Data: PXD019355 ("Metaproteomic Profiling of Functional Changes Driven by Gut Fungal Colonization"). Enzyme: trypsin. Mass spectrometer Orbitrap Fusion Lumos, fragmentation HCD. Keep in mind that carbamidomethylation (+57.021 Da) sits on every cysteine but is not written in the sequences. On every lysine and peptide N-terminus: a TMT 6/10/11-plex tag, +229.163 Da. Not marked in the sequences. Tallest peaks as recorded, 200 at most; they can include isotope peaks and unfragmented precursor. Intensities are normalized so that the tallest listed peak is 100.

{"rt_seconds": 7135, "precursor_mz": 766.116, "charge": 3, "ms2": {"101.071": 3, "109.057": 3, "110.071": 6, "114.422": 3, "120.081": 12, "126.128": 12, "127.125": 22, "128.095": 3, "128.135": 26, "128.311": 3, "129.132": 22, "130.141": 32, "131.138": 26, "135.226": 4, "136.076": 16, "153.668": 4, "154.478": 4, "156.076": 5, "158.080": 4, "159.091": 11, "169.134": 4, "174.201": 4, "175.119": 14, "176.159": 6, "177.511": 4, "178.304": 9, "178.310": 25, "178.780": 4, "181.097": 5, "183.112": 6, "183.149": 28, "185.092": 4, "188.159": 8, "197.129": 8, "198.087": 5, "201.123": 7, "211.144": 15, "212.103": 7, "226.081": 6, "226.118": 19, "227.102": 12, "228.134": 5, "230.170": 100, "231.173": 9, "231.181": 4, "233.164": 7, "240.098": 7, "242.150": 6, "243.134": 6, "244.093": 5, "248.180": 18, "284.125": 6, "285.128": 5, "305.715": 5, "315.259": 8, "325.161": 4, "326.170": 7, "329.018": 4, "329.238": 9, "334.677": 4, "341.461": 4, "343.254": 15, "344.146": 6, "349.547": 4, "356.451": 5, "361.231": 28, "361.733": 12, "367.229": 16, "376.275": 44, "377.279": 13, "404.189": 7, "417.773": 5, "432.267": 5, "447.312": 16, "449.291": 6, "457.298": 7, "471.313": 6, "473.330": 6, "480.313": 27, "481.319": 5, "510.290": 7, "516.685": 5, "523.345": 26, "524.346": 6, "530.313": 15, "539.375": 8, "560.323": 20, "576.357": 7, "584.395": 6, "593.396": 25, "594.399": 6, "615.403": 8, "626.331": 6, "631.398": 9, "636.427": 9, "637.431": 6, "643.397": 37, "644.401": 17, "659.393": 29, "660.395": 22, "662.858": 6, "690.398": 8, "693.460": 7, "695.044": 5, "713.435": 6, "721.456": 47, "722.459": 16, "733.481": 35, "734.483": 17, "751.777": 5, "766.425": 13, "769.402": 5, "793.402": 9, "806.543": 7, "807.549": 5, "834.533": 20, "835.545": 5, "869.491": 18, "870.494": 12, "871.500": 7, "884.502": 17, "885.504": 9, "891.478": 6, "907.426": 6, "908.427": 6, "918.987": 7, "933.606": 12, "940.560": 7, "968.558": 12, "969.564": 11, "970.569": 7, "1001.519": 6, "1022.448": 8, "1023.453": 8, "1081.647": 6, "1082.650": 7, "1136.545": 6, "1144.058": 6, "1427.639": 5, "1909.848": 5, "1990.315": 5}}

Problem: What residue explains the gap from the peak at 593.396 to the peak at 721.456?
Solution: The residue mass of glutamine (Q) is 128.059, which matches the gap of 128.060.

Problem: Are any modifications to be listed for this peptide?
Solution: Negative.

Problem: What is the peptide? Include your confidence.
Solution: HLLQIVQQDMQPLFK, 99%

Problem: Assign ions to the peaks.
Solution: intact tag = 230.170, b4 = 721.456, y1 = 376.275, y4 = 733.481, reporter ion = 130.141, b4^2 = 361.231, b2 = 480.313, reporter ion = 128.135, reporter ion = 131.138, y2 = 523.345, b3 = 593.396, reporter ion = 129.132, reporter ion = 127.125, b5 = 834.533, y4 iso1 = 734.483, b4 iso1 = 722.459, b1 = 367.229, y1 iso1 = 377.279, b6 = 933.606, imm. F = 120.081, b4^2 iso1 = 361.733, reporter ion = 126.128, intact tag iso1 = 231.173, y3 = 636.427, a4 = 693.460, a5 = 806.543, b3 iso1 = 594.399, imm. H = 110.071, y3 iso1 = 637.431, y2 iso1 = 524.346, b2 iso1 = 481.319, b5^2 = 417.773, a5 iso1 = 807.549, imm. Q = 101.071